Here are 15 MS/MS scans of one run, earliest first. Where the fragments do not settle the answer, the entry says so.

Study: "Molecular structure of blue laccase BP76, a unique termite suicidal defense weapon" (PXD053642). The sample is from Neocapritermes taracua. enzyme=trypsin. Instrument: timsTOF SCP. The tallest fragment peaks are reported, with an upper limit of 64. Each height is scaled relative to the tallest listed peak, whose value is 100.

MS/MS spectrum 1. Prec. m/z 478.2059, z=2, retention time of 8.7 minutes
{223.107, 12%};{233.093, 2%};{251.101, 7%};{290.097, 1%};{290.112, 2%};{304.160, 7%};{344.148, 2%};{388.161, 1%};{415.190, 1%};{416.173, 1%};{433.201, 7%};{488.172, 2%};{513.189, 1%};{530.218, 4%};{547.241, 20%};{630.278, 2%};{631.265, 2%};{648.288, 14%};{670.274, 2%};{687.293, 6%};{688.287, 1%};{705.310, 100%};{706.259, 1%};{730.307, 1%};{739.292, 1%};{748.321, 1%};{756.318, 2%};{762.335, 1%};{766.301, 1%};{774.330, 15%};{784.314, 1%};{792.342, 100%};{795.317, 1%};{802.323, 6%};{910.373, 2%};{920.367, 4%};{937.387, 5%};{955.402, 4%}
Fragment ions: 304.160 = y(2) +ER; 433.201 = y(3) +E; 547.241 = y(4) +N; 648.288 = y(5) +T; 705.310 = y(6) +G; 792.342 = y(7) +S; 251.101 = b(2) +YS; 415.190 = y(3)-H2O; 416.173 = y(3)-NH3; 530.218 = y(4)-NH3; 630.278 = y(5)-H2O; 631.265 = y(5)-NH3; 687.293 = y(6)-H2O; 688.287 = y(6)-NH3; 774.330 = y(7)-H2O; 388.161 = y(7)-NH3^2; 233.093 = b(2)-H2O; 290.112 = b(3)-H2O; 223.107 = a(2); 955.402 = prec
Interpretation: YSGTNEER 99%
Monoisotopic mass: 954.4043 Da

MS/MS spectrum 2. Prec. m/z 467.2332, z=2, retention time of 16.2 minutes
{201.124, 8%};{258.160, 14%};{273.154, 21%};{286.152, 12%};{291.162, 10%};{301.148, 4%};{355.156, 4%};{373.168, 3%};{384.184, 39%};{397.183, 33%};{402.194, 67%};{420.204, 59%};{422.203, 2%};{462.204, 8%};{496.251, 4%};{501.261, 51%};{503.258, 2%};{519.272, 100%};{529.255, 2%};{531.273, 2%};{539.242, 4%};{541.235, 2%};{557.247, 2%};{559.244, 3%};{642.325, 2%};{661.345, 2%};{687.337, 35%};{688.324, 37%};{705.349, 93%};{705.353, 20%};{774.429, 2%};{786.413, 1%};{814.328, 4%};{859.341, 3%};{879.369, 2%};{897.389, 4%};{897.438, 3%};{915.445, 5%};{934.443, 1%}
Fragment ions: 291.162 = y(3) +SGK; 420.204 = y(4) +E; 519.272 = y(5) +V; 705.353 = y(6) +W; 273.154 = y(3)-H2O; 402.194 = y(4)-H2O; 501.261 = y(5)-H2O; 687.337 = y(6)-H2O; 688.324 = y(6)-NH3; 786.413 = y(7)-H2O; 397.183 = b(3)-H2O; 496.251 = b(4)-H2O; 201.124 = a(2); 258.160 = int VW-CO; 286.152 = int VW
Interpretation: EVWVESGK 99%
Monoisotopic mass: 932.4603 Da

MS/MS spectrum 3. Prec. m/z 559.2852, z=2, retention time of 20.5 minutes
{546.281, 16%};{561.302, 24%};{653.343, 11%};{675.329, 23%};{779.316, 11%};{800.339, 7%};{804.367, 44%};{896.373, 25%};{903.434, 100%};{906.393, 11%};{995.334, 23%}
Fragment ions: 546.281 = y(5); 675.329 = y(6) +E; 804.367 = y(7) +E; 903.434 = y(8) +V; 653.343 = b(6)-H2O
Interpretation: TIVEEVQDGK 90%
Monoisotopic mass: 1116.5663 Da

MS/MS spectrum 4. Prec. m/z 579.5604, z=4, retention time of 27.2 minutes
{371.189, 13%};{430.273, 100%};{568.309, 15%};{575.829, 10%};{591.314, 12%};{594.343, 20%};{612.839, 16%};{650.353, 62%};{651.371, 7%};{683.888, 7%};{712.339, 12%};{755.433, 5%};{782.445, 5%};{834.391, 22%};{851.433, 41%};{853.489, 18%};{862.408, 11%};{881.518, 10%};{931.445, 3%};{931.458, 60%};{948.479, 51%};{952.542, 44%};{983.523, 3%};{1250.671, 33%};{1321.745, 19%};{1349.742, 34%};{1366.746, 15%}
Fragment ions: 430.273 = y(4); 650.353 = y(6) +GY; 851.433 = y(8) +SN; 948.479 = y(9) +P; 983.523 = b(9); 834.391 = y(8)-NH3; 931.458 = y(9)-NH3; 1250.671 = b(12)-H2O; 1349.742 = b(13)-H2O
Interpretation: QSSLPARKDTIAVPSNGYAAIR 60% or something unlisted 40%

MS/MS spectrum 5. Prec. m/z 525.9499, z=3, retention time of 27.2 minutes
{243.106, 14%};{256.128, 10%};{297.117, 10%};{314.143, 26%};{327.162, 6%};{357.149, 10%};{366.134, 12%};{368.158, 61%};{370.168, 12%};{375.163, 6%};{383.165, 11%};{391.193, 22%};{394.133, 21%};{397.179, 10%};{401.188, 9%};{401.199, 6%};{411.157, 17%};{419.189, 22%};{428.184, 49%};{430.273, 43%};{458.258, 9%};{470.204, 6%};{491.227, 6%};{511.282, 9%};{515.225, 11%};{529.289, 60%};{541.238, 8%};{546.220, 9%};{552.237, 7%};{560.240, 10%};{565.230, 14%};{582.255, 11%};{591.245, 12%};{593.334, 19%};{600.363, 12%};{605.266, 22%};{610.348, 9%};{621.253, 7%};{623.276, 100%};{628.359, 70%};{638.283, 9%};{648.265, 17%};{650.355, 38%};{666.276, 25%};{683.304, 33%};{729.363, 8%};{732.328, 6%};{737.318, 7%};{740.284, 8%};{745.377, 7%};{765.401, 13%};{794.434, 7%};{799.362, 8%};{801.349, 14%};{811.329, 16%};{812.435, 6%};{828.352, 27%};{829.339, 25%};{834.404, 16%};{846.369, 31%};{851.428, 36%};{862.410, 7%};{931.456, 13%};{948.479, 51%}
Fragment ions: 430.273 = y(4); 593.334 = y(5) +Y; 650.355 = y(6) +G; 851.428 = y(8) +SN; 948.479 = y(9) +P; 458.258 = b(4); 529.289 = b(5) +A; 628.359 = b(6) +V; 812.435 = b(8) +PS; 834.404 = y(8)-NH3; 931.456 = y(9)-NH3; 327.162 = b(3)-H2O; 511.282 = b(5)-H2O; 610.348 = b(6)-H2O; 794.434 = b(8)-H2O; 600.363 = a(6); 401.199 = int DTIA
Interpretation: KDTIAVPSNGYAAIR 99%
Monoisotopic mass: 1574.8417 Da

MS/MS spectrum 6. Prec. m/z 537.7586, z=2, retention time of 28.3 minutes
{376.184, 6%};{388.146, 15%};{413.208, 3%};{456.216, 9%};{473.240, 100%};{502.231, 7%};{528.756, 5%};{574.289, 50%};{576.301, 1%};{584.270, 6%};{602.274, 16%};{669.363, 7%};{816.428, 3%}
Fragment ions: 473.240 = y(4); 574.289 = y(5) +T; 388.146 = b(3) +(pyro)-QEF; 602.274 = b(5) +LT; 456.216 = y(4)-NH3; 669.363 = y(6)-H2O; 816.428 = y(7)-H2O; 584.270 = b(5)-H2O; 528.756 = prec-H2O^2
Interpretation: (pyro)-QEFLTPSNR 90%
Monoisotopic mass: 1073.5142 Da

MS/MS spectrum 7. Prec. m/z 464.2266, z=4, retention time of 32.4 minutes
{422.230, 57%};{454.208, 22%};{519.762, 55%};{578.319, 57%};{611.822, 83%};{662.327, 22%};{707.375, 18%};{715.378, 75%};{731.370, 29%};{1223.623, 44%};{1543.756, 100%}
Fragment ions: 578.319 = y(5); 715.378 = y(6) +H; 519.762 = y(8)^2 +HW; 611.822 = y(10)^2 +AI
Interpretation: M(ox)AGNELAIHWHGVFQK 90%
Monoisotopic mass: 1852.9043 Da

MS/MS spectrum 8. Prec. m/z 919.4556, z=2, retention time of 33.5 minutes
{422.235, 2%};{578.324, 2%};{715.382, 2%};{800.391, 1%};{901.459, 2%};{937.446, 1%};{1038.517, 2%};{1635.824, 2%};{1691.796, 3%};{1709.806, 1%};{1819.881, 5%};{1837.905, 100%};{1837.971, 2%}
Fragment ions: 422.235 = y(3) +FQK; 578.324 = y(5) +GV; 715.382 = y(6) +H; 901.459 = y(7) +W; 1038.517 = y(8) +H; 1635.824 = y(14); 800.391 = b(8); 937.446 = b(9) +H; 1691.796 = b(15); 1837.905 = prec
Interpretation: MAGNELAIHWHGVFQK 90%
Monoisotopic mass: 1836.9094 Da

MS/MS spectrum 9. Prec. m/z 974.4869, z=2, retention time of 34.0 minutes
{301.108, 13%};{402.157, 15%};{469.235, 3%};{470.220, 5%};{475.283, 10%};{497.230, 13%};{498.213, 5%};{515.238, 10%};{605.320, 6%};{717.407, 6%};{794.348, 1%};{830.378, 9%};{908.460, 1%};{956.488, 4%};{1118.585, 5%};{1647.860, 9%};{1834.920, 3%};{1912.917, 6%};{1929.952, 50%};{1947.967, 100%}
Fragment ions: 475.283 = y(4); 717.407 = y(6) +LE; 1118.585 = y(10); 1647.860 = y(15); 301.108 = b(3) +NGE; 402.157 = b(4) +T; 515.238 = b(5) +L; 830.378 = b(8) +DSI; 908.460 = y(17)-H2O^2; 497.230 = b(5)-H2O; 498.213 = b(5)-NH3; 1947.967 = prec
Interpretation: NGETLDSISSNLLETNLK 90%
Monoisotopic mass: 1946.9797 Da

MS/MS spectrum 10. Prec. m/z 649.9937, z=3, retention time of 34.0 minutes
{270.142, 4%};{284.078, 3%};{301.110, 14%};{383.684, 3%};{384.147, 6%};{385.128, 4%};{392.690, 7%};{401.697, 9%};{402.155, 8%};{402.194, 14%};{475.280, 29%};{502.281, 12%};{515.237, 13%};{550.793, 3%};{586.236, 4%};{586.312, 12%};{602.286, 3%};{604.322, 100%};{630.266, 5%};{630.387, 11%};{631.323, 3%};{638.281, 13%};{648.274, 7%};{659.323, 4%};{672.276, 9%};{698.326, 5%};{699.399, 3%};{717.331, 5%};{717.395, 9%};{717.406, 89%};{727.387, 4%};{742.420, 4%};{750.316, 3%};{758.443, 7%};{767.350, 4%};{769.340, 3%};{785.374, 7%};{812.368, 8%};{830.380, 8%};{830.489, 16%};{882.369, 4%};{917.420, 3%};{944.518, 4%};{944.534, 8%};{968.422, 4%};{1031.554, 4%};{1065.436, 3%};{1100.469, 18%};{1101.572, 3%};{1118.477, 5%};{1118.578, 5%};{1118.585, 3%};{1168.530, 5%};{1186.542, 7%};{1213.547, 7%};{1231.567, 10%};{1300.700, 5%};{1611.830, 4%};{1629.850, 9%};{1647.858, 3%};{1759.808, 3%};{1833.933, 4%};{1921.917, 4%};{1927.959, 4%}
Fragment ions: 475.280 = y(4); 604.322 = y(5) +E; 717.406 = y(6) +L; 830.489 = y(7) +L; 944.534 = y(8) +N; 1031.554 = y(9) +S; 1118.585 = y(10) +S; 1647.858 = y(15); 1833.933 = y(17) +GE; 301.110 = b(3) +NGE; 402.155 = b(4) +T; 515.237 = b(5) +L; 630.266 = b(6) +D; 830.380 = b(8) +SI; 917.420 = b(9) +S; 1118.477 = b(11) +SN; 1231.567 = b(12) +L; 586.312 = y(5)-H2O; 699.399 = y(6)-H2O; 1101.572 = y(10)-NH3; 550.793 = y(10)-H2O^2; 1300.700 = y(12)-H2O; 1629.850 = y(15)-H2O; 384.147 = b(4)-H2O; 385.128 = b(4)-NH3; 812.368 = b(8)-H2O; 1100.469 = b(11)-H2O; 1213.547 = b(12)-H2O; 402.194 = int ISSN
Interpretation: NGETLDSISSNLLETNLK 99%
Monoisotopic mass: 1946.9797 Da

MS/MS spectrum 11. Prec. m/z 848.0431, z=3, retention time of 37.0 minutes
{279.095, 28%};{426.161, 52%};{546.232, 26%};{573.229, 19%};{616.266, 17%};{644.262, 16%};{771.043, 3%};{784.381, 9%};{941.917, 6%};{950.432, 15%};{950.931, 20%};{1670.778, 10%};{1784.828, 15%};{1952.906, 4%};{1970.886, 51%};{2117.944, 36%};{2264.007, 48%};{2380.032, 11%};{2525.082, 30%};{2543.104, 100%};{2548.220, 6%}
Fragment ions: 784.381 = y(7); 1670.778 = y(14); 1784.828 = y(15) +N; 2264.007 = y(19); 279.095 = b(2) +YD; 426.161 = b(3) +F; 573.229 = b(4) +F; 644.262 = b(5) +A; 616.266 = a(5)
Interpretation: YDFFANNEGTLYWHSHDGLQK 90%
Monoisotopic mass: 2541.1349 Da

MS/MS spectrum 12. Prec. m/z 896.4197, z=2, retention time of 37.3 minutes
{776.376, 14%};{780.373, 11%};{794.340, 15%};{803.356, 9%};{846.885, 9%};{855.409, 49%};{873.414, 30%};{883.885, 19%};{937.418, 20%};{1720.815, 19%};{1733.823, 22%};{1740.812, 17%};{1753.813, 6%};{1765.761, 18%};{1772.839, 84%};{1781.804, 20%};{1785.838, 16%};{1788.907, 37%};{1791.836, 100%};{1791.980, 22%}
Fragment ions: none made
Interpretation: unidentified

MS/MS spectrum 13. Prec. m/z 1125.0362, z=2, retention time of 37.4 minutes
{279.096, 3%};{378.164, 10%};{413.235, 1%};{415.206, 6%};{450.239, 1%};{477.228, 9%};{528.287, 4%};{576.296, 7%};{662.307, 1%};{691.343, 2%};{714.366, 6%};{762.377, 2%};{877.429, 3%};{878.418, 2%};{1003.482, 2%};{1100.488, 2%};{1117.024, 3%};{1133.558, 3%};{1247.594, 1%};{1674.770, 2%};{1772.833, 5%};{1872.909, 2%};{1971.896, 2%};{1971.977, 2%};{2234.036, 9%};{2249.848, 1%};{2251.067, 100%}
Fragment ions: 415.206 = y(3) +HMK; 528.287 = y(4) +I; 714.366 = y(5) +W; 877.429 = y(6) +Y; 1772.833 = y(15); 279.096 = b(2) +YD; 378.164 = b(3) +V; 477.228 = b(4) +V; 576.296 = b(5) +V; 1003.482 = b(9); 1971.896 = b(17); 878.418 = y(15)-NH3^2; 1100.488 = b(10)-NH3; 413.235 = int DVVV
Interpretation: YDVVVNANQNPGTYWIHMK 99%
Monoisotopic mass: 2248.0735 Da

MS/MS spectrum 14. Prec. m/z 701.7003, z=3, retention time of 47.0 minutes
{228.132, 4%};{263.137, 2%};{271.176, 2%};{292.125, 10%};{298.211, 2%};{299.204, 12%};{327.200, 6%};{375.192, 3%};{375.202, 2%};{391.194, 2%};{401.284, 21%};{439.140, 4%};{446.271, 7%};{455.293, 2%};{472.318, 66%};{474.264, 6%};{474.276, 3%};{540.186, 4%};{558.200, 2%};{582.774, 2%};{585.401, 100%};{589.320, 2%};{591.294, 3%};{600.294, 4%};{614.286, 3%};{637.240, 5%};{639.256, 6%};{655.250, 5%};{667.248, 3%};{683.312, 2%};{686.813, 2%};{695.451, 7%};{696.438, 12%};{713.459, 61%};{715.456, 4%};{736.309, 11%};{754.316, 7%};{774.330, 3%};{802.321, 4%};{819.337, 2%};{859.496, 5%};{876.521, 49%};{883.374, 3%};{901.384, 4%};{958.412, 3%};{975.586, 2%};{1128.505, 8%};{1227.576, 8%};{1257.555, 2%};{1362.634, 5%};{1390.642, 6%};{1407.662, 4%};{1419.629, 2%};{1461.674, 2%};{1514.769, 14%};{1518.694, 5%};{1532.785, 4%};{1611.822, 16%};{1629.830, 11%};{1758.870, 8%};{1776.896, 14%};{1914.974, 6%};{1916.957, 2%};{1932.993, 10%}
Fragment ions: 401.284 = y(3) +LLR; 472.318 = y(4) +A; 585.401 = y(5) +L; 713.459 = y(6) +Q; 876.521 = y(7) +Y; 975.586 = y(8) +V; 1532.785 = y(13); 1629.830 = y(14) +P; 1776.896 = y(15) +F; 1932.993 = y(17) +GV; 228.132 = b(3) +GLG; 327.200 = b(4) +V; 474.264 = b(5) +F; 1128.505 = b(11); 1227.576 = b(12) +V; 1390.642 = b(13) +Y; 1518.694 = b(14) +Q; 271.176 = y(2)-NH3; 455.293 = y(4)-NH3; 696.438 = y(6)-NH3; 859.496 = y(7)-NH3; 1514.769 = y(13)-H2O; 1611.822 = y(14)-H2O; 1758.870 = y(15)-H2O; 1914.974 = y(17)-H2O; 299.204 = a(4); 446.271 = a(5); 263.137 = int VY; 292.125 = int YQ; 298.211 = int LAL; 391.194 = int VYQ; 655.250 = int PSPDEE
Interpretation: GLGVFPSPDEEVYQLALLR 99%
Monoisotopic mass: 2102.1048 Da

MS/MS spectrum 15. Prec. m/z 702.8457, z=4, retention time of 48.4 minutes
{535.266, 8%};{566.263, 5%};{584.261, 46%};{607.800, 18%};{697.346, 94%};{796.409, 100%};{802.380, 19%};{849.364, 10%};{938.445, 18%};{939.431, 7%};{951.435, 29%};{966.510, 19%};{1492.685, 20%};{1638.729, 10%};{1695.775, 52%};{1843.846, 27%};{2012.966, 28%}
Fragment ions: 938.445 = y(8); 607.800 = y(10)^2 +YL; 1695.775 = y(14); 2012.966 = y(17) +LGF; 584.261 = b(5); 697.346 = b(6) +I; 796.409 = b(7) +V; 966.510 = b(9) +LG
Interpretation: KPDENIVLGFGFYNYLHGPNPFNR 90%
Monoisotopic mass: 2807.3820 Da